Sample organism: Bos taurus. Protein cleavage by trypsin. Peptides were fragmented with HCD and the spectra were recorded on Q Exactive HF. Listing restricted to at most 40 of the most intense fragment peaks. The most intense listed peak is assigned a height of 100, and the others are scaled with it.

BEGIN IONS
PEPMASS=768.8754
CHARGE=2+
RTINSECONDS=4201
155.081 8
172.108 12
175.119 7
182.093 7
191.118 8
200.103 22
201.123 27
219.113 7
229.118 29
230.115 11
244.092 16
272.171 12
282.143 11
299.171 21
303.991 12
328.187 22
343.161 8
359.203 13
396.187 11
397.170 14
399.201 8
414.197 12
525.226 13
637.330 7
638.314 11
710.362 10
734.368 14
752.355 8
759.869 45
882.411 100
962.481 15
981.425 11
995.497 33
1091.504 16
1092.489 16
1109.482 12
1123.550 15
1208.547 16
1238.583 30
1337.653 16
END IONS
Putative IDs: {"QAVDQIN[Deamidated]GGFFSPR": "90%"}
Theoretical neutral mass: 1535.7369 Da
Intensity explained: 74%
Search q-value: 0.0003
Labelled peaks: 172.108 a2; 175.119 y1; 182.093 b2-H2O; 200.103 b2; 201.123 internal-IN[Deamidated]-CO; 229.118 internal-IN[Deamidated]; 244.092 internal-DQ; 272.171 y2; 282.143 b3-NH3; 299.171 b3; 343.161 internal-VDQ; 359.203 y3; 396.187 b4-H2O; 397.170 b4-NH3; 414.197 b4; 525.226 b5-NH3; 637.330 b6-H2O; 638.314 b6-NH3; 710.362 y6; 752.355 b7-H2O; 759.869 precursor-H2O^2; 882.411 y8; 995.497 y9; 1123.550 y10; 1238.583 y11; 1337.653 y12